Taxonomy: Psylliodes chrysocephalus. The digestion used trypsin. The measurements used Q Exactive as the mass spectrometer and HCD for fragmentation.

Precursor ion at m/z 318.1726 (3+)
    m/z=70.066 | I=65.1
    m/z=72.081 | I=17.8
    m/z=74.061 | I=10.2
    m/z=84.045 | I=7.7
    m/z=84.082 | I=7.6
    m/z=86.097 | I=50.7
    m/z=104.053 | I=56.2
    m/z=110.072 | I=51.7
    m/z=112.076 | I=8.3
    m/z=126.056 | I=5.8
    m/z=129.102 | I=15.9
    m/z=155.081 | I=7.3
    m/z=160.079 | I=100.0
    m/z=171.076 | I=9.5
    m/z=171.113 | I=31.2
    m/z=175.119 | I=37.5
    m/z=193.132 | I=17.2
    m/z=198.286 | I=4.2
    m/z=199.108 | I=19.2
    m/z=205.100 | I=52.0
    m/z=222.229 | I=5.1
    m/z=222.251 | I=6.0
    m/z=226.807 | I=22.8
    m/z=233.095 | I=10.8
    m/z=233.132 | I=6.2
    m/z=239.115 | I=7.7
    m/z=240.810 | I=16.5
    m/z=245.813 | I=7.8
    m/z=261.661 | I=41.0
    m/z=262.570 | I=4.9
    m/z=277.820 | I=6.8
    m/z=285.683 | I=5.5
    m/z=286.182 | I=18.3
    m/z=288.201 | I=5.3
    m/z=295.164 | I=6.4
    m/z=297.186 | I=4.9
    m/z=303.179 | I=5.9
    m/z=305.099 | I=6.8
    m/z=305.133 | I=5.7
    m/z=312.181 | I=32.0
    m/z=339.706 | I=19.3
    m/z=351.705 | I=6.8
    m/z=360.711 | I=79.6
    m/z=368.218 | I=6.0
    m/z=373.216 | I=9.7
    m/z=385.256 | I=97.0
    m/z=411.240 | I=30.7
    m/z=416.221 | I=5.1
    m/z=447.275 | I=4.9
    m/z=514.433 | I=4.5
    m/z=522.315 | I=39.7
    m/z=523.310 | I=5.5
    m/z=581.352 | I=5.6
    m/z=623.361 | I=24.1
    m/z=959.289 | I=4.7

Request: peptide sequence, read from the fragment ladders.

Charge 3+ and m/z 318.1726 put the neutral mass of the precursor at 951.496 Da.

y-ion ladder, read starting at the C-terminus, from H2O plus a proton (19.018):
y1 175.119: +156.101 = R
y2 288.201: +113.082 = L/I
y3 385.256: +97.055 = P
y4 522.315: +137.059 = H
y5 623.361: +101.046 = T
Spacing between the final y ion and MH+: 329.14 = an unassigned stretch

Reading, N- to C-terminus: [gap 329.14]THPLR (unresolved stretches are given as masses). L is written for L/I.

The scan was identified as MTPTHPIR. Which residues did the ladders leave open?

Gap 329.14 -> MTP (329.141)
Total: 951.496 Da calculated, 951.496 Da from the precursor.

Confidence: almost certain
Annotated peaks:
- 70.066: imm P
- 74.061: imm T
- 86.097: imm L/I
- 104.053: imm M
- 110.072: imm H
- 171.113: internal-TP-CO
- 175.119: y1
- 193.132: y3^2
- 199.108: internal-TP
- 205.100: a2
- 233.095: b2
- 239.115: internal-TH
- 240.810: y6^3
- 261.661: y4^2
- 288.201: y2
- 303.179: y5-H2O^2
- 312.181: y5^2
- 351.705: y6-H2O^2
- 360.711: y6^2
- 385.256: y3
- 411.240: y7^2
- 522.315: y4
- 623.361: y5